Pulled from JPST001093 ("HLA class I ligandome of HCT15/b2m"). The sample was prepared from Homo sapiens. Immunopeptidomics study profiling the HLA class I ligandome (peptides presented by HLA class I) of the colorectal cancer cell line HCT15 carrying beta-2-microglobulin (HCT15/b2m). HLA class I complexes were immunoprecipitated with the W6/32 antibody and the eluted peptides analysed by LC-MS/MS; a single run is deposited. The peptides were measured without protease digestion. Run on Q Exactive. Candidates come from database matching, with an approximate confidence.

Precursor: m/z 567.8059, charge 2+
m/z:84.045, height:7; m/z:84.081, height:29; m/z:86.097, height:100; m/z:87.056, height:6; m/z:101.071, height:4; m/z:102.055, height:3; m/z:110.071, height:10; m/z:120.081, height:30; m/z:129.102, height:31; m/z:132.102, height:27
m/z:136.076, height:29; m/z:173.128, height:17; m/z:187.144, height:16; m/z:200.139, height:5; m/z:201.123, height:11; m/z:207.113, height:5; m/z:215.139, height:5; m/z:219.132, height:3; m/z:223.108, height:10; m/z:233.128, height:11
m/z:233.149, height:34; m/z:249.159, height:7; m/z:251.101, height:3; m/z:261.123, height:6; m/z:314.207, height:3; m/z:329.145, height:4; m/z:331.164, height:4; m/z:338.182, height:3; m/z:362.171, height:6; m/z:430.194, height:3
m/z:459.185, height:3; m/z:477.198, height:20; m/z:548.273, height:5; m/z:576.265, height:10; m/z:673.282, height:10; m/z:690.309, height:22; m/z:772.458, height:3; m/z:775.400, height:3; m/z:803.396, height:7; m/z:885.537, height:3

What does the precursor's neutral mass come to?
Mass (neutral) 1133.597 Da, computed as (m/z − 1.00728) × 2.

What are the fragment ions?
86.10 is immonium L/I; 233.15 is y_2; 136.08 is immonium Y; 132.10 is y_1; 690.31 is b_6; 477.20 is b_4; 173.13 is VT-CO internal; 233.13 is a_2; 201.12 is VT internal; 673.28 is b_6-NH3; 576.27 is b_5; 803.40 is b_7; 261.12 is b_2; 362.17 is b_3; 87.06 is immonium N; 215.14 is y_2-H2O; 548.27 is a_5; 329.15 is DVN internal; 459.19 is b_4-H2O; 430.19 is TDVN internal; 775.40 is a_7; 314.21 is y_3-H2O

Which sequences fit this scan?
PYTDVNIVTI
Probability: 99%
Competing matches: none

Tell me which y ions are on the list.
y1 and y2.

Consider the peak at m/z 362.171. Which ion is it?
m/z 362.171 corresponds to b_3, i.e. the first 3 residues (PYT), charge 1+.

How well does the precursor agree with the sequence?
Calculated m/z: 567.8057; error: +0.4 ppm.

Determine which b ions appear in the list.
b2, b3, b4, b5, b6 and b7.